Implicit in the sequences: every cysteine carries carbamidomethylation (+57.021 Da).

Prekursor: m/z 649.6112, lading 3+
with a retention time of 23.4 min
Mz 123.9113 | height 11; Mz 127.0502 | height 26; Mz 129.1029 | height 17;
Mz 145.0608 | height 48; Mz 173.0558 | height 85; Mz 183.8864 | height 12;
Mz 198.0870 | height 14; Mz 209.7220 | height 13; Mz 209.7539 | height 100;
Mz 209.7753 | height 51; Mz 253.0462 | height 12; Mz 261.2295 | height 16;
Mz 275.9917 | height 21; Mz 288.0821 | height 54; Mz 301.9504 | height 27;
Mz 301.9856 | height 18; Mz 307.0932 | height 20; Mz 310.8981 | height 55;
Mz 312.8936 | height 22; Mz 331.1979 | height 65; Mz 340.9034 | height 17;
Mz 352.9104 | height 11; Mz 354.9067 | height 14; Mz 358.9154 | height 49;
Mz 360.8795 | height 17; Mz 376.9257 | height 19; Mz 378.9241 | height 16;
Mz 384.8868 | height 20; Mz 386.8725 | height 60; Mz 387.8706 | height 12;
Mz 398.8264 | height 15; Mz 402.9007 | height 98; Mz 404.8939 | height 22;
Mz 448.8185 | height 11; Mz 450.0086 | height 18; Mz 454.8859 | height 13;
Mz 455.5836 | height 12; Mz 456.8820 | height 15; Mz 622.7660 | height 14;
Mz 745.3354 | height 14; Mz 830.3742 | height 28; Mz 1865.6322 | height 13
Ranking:
* DGDGDGVEEEKNQNEPSK, uncertain, 60%
Measured neutral mass: 1945.812 Da
Peak identities:
* 129.1029 = y_1-H2O
* 145.0608 = a_2
* 173.0558 = b_2
* 288.0821 = b_3
* 331.1979 = y_3
* 830.3742 = y_15++

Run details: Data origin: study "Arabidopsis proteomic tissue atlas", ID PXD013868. The sample is from Arabidopsis thaliana. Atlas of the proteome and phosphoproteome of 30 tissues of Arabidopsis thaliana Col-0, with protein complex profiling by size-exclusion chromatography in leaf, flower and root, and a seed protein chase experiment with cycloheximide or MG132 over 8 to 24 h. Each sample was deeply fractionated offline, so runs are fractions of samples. Experimental condition: strain: Columbia-0; genotype: wild type. Peptides were generated by digestion with trypsin. Instrument = Q Exactive HF; fragmentation = HCD.